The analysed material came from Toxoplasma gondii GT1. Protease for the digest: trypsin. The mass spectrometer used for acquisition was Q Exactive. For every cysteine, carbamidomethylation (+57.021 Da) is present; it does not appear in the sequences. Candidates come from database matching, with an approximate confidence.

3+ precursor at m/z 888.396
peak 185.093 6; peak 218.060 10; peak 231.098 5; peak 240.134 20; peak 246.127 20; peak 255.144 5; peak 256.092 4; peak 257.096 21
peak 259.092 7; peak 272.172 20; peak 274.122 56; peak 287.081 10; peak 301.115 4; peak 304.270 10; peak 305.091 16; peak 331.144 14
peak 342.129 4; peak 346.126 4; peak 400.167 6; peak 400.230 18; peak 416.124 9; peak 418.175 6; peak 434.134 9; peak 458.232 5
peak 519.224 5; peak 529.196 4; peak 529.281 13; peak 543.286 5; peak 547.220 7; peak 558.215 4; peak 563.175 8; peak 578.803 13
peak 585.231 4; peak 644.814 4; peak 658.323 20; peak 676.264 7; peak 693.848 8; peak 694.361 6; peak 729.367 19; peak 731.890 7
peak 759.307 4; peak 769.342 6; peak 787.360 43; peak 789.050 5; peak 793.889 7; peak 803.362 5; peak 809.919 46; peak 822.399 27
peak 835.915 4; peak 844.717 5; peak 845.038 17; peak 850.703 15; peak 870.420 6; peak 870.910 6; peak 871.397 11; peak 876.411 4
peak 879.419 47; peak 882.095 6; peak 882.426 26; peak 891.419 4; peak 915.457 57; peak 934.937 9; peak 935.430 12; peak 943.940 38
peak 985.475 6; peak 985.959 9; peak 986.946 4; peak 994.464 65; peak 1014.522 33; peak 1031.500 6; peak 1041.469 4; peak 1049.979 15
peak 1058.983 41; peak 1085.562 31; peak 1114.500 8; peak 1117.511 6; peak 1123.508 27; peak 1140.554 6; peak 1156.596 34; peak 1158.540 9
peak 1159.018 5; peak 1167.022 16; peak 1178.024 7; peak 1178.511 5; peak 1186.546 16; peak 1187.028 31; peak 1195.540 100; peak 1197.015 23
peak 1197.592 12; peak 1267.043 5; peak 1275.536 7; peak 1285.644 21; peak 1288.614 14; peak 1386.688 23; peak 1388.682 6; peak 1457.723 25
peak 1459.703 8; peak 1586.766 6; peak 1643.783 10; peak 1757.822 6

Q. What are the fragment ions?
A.
| m/z | ion |
|---|---|
| 272.172 | y2 +PR |
| 400.230 | y3 +Q |
| 658.323 | y5 +EE |
| 787.360 | y6 +E |
| 915.457 | y7 +K |
| 458.232 | y7 2+ |
| 1014.522 | y8 +V |
| 1085.562 | y9 +A |
| 543.286 | y9 2+ |
| 1156.596 | y10 +A |
| 578.803 | y10 2+ |
| 1285.644 | y11 +E |
| 1386.688 | y12 +T |
| 693.848 | y12 2+ |
| 1457.723 | y13 +A |
| 729.367 | y13 2+ |
| 1586.766 | y14 +E |
| 793.889 | y14 2+ |
| 1643.783 | y15 +G |
| 822.399 | y15 2+ |
| 1757.822 | y16 +N |
| 879.419 | y16 2+ |
| 943.940 | y17 2+ +E |
| 994.464 | y18 2+ +T |
| 1058.983 | y19 2+ +E |
| 1123.508 | y20 2+ +E |
| 1167.022 | y21 2+ +S |
| 1195.540 | y22 2+ +G |
| 850.703 | y23 3+ +C |
| 274.122 | b2 +LC |
| 331.144 | b3 +G |
| 418.175 | b4 +S |
| 547.220 | b5 +E |
| 676.264 | b6 +E |
| 255.144 | y2-NH3 |
| 769.342 | y6-H2O |
| 870.420 | y16-H2O 2+ |
| 870.910 | y16-NH3 2+ |
| 934.937 | y17-H2O 2+ |
| 935.430 | y17-NH3 2+ |
| 985.959 | y18-NH3 2+ |
| 1049.979 | y19-H2O 2+ |
| 1114.500 | y20-H2O 2+ |
| 1187.028 | y22-NH3 2+ |
| 1267.043 | y23-NH3 2+ |
| 400.167 | b4-H2O |
| 759.307 | b7-H2O |
| 246.127 | a2 |
| 519.224 | a5 |
| 218.060 | int CG |
| 231.098 | int ET |
| 259.092 | int EE |
| 287.081 | int CGS-H2O |
| 301.115 | int ENG |
| 305.091 | int CGS |
| 346.126 | int SEE |
| 434.134 | int CGSE |

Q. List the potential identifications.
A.
* LCGSEETENGEATEAAVKEEEQPR | 0.99